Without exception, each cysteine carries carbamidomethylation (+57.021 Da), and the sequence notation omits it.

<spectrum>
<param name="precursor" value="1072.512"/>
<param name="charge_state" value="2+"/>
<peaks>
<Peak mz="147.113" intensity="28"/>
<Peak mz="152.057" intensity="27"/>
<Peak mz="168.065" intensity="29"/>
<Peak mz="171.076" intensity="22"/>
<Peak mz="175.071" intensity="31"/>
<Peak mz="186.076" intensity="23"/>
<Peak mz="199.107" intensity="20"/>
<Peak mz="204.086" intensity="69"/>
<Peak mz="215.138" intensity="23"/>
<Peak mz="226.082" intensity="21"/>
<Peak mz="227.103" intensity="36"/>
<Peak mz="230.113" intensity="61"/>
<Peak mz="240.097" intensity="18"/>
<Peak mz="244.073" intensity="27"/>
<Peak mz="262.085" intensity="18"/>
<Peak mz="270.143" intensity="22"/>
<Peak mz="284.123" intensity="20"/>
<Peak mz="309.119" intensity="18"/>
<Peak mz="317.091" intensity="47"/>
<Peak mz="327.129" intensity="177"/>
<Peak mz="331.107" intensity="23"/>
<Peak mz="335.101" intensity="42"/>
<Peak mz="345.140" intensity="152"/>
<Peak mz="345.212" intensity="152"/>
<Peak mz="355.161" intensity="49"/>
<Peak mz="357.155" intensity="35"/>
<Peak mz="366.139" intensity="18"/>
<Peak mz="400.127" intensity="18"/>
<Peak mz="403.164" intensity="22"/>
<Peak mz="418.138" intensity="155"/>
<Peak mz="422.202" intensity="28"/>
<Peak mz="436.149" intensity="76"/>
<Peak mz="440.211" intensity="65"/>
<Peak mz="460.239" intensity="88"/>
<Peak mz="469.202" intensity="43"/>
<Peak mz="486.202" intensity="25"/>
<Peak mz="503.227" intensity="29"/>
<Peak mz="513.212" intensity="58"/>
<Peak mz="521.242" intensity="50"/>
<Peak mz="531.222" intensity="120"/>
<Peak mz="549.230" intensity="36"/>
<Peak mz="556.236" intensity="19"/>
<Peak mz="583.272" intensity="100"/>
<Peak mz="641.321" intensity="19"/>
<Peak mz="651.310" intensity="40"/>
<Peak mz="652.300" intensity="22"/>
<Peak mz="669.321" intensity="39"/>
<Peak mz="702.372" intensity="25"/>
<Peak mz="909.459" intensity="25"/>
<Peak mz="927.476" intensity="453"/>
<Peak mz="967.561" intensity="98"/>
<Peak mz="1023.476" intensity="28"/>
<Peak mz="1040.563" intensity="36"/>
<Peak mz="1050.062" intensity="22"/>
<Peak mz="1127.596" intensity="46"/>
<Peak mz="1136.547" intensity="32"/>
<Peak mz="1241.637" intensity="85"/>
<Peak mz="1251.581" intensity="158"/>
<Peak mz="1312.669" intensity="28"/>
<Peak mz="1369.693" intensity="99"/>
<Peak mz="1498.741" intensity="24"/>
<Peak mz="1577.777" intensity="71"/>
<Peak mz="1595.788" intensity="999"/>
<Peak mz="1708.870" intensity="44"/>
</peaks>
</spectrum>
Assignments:
147.11	y1
345.21	y3
460.24	y4
702.37	y6
927.48	y8
1040.56	y9
1127.60	y10
1241.64	y11
1312.67	y12
1369.69	y13
1498.74	y14
1595.79	y15
1708.87	y16
175.07	b2
335.10	b3
436.15	b4
549.23	b5
909.46	y8-H2O
1577.78	y15-H2O
317.09	b3-H2O
418.14	b4-H2O
531.22	b5-H2O
199.11	int(PT)
215.14	int(TL)
227.10	int(PE)
244.07	int(CT-H2O)
262.09	int(CT)
284.12	int(PEG)
355.16	int(PQE)
469.20	int(PEGAN)
556.24	int(PEGANS)
583.27	int(PQEID)
Match: SSCTLPEGANSLPQEIDPTK - secure, 99%
Modified residues: only the fixed ones; Elemental formula: C89H146N24O35S; Intensity explained: 68%; Backbone bonds with an ion: 15 of 19; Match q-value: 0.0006; Source protein: Transmembrane 9 superfamily member 4 (Tm9sf4, Q8BH24); Position in protein: 226-245; Order not fixed by the main ion series: P13-Q14, E15-I16, P18-T19

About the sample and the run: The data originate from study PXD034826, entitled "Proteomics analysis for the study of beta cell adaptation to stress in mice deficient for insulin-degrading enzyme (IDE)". The biological source of the sample is Mus musculus. Conditions of this sample: strain: NOD; material: pancreatic islets. Proteolytic enzyme: trypsin. The spectra were recorded on timsTOF. Charge deconvolution was applied to those fragments whose charge was readable.